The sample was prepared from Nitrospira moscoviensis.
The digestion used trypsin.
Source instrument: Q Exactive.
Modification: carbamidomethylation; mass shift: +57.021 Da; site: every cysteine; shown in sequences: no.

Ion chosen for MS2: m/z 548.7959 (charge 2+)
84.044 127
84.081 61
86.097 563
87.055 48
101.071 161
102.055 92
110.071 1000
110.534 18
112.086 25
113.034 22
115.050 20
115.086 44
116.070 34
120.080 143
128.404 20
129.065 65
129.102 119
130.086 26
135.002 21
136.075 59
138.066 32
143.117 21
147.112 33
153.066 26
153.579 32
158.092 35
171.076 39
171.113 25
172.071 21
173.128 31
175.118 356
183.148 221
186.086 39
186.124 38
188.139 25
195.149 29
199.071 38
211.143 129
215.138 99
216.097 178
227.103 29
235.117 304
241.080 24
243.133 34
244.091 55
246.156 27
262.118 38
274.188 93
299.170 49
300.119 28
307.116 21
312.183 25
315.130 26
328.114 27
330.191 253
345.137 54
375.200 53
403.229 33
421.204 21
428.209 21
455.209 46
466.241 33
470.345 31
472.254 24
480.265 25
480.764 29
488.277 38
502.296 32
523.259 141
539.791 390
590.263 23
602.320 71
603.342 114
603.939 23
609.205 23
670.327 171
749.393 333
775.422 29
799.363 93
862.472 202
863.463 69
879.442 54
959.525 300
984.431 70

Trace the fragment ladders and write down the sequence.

The 2+ precursor ion, m/z 548.7959, has neutral mass 1095.577 Da.

Take water plus a proton (19.018) as the start and read the y series from the C-terminus:
y1 175.118: +156.100 = R
y3 375.200: +200.082 = a gap consistent with A + E
y4 488.277: +113.077 = L/I
y5 602.320: +114.043 = N
y6 749.393: +147.073 = F
y7 862.472: +113.079 = L/I
y8 959.525: +97.053 = P
Mass difference, last y ion to MH+: 137.06 = H

Combined: HPLFNL<200.082>R. These steps give only the mass of each gap. Leu and Ile weigh the same, so both are written L.

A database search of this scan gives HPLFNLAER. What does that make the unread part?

200.082 Da is AE, whose residues add up to 200.080.
Calculated mass 1095.583 Da; observed 1095.577 Da.

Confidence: high
Ions assigned: 110.071 (imm. H) | 86.097 (imm. L/I) | 539.791 (precursor-H2O²⁺) | 175.118 (y1) | 749.393 (y6) | 235.117 (b2) | 959.525 (y8) | 330.191 (b3-H2O) | 183.148 (PL-CO internal) | 862.472 (y7) | 120.080 (imm. F) | 211.143 (PL internal) | 84.044 (imm. E-H2O) | 102.055 (imm. E) | 602.320 (y5) | 375.200 (y3) | 299.170 (NLA internal) | 87.055 (imm. N) | 488.277 (y4) | 262.118 (FN internal) | 158.092 (y1-NH3) | 480.764 (y8²⁺ iso1) | 775.422 (b7-H2O) | 112.086 (imm. R-NH3) | 480.265 (y8²⁺) | 472.254 (PLFN internal) | 428.209 (NLAE internal)
Looks chimeric with: TNEFTVEVR (2+), giving 216.097 (b2) | 274.188 (y2) | 345.137 (b3) | 403.229 (y3) | 502.296 (y4) | 603.342 (y5)